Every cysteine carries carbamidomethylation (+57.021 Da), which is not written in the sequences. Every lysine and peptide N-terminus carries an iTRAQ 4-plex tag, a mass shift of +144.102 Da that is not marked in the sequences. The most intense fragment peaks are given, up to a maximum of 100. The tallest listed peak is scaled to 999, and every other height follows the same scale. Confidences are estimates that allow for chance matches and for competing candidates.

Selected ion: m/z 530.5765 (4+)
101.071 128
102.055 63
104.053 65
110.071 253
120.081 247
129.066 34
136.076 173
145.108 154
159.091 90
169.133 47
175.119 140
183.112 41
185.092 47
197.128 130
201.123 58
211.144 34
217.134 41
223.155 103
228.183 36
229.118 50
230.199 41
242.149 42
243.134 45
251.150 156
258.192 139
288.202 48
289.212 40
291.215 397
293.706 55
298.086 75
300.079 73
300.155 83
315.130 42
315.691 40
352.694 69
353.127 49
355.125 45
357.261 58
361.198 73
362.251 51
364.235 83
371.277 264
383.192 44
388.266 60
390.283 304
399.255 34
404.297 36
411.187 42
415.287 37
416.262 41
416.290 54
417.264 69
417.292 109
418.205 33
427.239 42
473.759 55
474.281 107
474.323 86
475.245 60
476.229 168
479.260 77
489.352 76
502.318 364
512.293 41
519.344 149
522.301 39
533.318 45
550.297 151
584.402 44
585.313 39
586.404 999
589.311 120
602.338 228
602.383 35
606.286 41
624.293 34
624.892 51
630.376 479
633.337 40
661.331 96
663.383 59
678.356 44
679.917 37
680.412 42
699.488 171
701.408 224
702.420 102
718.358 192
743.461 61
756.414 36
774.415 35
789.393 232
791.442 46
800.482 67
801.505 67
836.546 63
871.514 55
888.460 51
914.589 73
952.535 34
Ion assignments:
101.071 → immonium Q
104.053 → immonium M
110.071 → immonium H
145.108 → intact tag
169.133 → int PV-CO
197.128 → int PV
201.123 → int DI-CO
211.144 → int IP
223.155 → int LH-CO
229.118 → int DI
230.199 → a1
242.149 → int QL
251.150 → int LH
258.192 → b1
291.215 → y1
293.706 → y4++
300.155 → int ADI
315.130 → int QAD
364.235 → int ILH
371.277 → b2
390.283 → y2
474.323 → a3
479.260 → int DILH
489.352 → y3
502.318 → b3
586.404 → y4
602.383 → a4
624.892 → y10++
630.376 → b4
679.917 → y11-H2O++
680.412 → y11-NH3++
699.488 → y5
743.461 → b5
800.482 → y13-H2O++
836.546 → y6
871.514 → b6
Peptide: ILMQLQADILHIPVVK
Reliability: 99%
Modifications: only the fixed ones
Molecular formula: C93[13C]6H171N23[15N]2O23S
Calculated mass: 2118.2842 Da
Precursor mass error: -3.5 ppm
Bond coverage: 12 of 15
Measured neutral mass: 2118.277 Da
Order not fixed by the main ion series: A7-L10

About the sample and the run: Source organism: Mus musculus. Experimental condition: material: sperm; itraq mix: Cmtm4 knockout and wild type. Proteins were digested with trypsin. Measured on Q Exactive.